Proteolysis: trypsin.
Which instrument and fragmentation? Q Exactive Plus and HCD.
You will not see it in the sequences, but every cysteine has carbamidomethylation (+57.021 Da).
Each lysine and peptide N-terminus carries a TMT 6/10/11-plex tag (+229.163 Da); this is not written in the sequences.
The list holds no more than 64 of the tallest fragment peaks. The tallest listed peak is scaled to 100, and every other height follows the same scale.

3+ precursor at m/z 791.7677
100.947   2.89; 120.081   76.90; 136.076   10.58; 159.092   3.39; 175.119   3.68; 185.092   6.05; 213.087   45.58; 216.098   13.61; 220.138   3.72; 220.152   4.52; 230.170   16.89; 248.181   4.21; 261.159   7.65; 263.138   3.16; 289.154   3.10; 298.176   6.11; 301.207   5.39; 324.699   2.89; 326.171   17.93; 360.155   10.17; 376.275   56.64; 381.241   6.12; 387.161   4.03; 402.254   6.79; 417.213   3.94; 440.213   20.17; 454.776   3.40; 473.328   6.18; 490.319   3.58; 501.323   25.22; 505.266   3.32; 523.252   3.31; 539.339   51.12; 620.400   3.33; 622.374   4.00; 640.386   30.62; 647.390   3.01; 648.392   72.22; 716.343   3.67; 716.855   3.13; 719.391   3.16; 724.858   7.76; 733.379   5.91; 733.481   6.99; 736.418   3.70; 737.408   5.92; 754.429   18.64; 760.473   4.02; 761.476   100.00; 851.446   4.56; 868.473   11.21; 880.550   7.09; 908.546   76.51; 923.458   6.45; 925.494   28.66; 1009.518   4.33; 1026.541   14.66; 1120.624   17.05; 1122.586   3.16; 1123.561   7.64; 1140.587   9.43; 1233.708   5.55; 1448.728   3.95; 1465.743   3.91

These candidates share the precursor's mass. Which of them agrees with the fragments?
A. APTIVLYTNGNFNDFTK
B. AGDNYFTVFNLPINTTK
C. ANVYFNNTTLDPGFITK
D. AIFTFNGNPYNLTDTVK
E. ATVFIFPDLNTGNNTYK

Select E (ATVFIFPDLNTGNNTYK). b and y ions matched to peaks: 2 for A, 2 for B, 2 for C, 2 for D and 18 for E.

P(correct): 99%
Fragment annotation: [(376.275, "y(1)"), (539.339, "y(2)"), (640.386, "y(3)"), (754.429, "y(4)"), (868.473, "y(5)"), (925.494, "y(6)"), (1026.541, "y(7)"), (1140.587, "y(8)"), (1465.743, "y(11)"), (733.379, "y(11)²⁺"), (301.207, "b(1)"), (402.254, "b(2)"), (501.323, "b(3)"), (648.392, "b(4)"), (761.476, "b(5)"), (908.546, "b(6)"), (1120.624, "b(8)"), (1233.708, "b(9)"), (622.374, "y(3)-H2O"), (736.418, "y(4)-H2O"), (737.408, "y(4)-NH3"), (851.446, "y(5)-NH3"), (1009.518, "y(7)-NH3"), (505.266, "y(7)-NH3²⁺"), (1123.561, "y(8)-NH3"), (1448.728, "y(11)-NH3"), (724.858, "y(11)-NH3²⁺"), (473.328, "a(3)"), (620.400, "a(4)"), (733.481, "a(5)"), (880.550, "a(6)"), (185.092, "PD-CO internal"), (213.087, "PD internal"), (216.098, "NT internal"), (261.159, "FI internal"), (326.171, "PDL internal"), (360.155, "FPD internal"), (387.161, "NTGN internal"), (440.213, "PDLN internal"), (120.081, "immonium F"), (136.076, "immonium Y"), (230.170, "cleaved tag")]